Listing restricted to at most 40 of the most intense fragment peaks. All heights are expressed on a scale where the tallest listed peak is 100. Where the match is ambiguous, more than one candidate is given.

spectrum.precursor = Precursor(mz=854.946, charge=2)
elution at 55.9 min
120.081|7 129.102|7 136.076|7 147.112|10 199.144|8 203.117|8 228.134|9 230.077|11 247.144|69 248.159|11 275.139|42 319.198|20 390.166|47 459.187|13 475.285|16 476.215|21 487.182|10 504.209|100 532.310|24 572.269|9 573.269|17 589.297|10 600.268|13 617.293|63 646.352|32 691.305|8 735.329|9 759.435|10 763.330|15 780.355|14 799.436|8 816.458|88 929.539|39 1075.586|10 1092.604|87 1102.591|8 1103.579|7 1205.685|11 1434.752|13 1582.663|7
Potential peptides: {"[Delta:H(2)C(2)]-TFDNIYIGINGGVATK": 0.55, "none of these": 0.45}
Marked peaks: y1 at 147.112; y2 at 248.159; y3 at 319.198; y5 at 475.285; y6 at 532.310; y7 at 646.352; y8 at 759.435; y9 at 816.458; y10 at 929.539; y11 at 1092.604; y12 at 1205.685; y14 at 1434.752; b2 at 275.139; b3 at 390.166; b4 at 504.209; b5 at 617.293; b6 at 780.355; y1-H2O at 129.102; y9-NH3 at 799.436; y11-NH3 at 1075.586; b4-NH3 at 487.182; b5-NH3 at 600.268; b6-NH3 at 763.330; a2 at 247.144; a4 at 476.215; a5 at 589.297; int(NI) at 228.134; int(DN) at 230.077; F immonium at 120.081; Y immonium at 136.076

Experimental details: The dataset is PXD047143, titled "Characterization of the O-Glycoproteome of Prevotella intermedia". organism=Prevotella intermedia ATCC 25611 = DSM 20706. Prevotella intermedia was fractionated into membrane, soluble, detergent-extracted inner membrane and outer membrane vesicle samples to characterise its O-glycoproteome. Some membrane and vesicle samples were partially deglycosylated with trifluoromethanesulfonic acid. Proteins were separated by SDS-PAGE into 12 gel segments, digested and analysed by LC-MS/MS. The sample: strain: ATCC 25611. The peptides come from proteins digested with trypsin. For these measurements the instrument was Orbitrap Fusion Lumos.